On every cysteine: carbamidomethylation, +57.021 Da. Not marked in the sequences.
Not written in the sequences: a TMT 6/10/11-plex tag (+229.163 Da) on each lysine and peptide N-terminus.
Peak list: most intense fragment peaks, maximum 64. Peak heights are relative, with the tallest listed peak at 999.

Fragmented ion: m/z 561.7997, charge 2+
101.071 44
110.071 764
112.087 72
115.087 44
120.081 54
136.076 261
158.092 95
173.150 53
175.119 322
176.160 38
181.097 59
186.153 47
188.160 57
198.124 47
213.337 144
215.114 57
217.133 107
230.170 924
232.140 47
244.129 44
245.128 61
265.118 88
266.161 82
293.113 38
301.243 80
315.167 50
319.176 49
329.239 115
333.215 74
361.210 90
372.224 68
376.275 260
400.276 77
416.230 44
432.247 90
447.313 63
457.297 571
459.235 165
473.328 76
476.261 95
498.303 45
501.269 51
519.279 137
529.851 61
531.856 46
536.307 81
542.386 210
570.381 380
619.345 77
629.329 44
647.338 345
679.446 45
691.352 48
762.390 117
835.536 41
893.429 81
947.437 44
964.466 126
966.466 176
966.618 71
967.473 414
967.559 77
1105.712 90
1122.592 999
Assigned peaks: imm. Q = 101.071 | imm. R-NH3 = 112.087 | imm. F = 120.081 | y1-NH3 = 158.092 | y1 = 175.119 | y2-NH3 = 215.114 | intact tag = 230.170 | y2 = 232.140 | a1 = 333.215 | b1 = 361.210 | b2 = 432.247 | y4-NH3 = 459.235 | y4 = 476.261 | b3-H2O = 501.269 | b3 = 519.279 | a4 = 619.345 | b4-H2O = 629.329 | b4 = 647.338 | y6 = 691.352 | y7 = 762.390 | parent = 1122.592
Peptide call: MASQPFGR (0.98)
PTMs: only the fixed ones
Calculated mass: 1121.5855 Da
Mass error: -0.5 ppm
Species: Homo sapiens

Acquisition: The sample under study is from Homo sapiens. Recorded for this sample: material: esophageal biopsy; multiplexed: Barrett's esophagus, paired adjacent normal and non-Barrett's control biopsies. Peptides were generated by digestion with trypsin. The mass spectrometer used for acquisition was Q Exactive HF-X. The peak lists were processed by MaxQuant, which moves fragments of known charge to their 1+ m/z.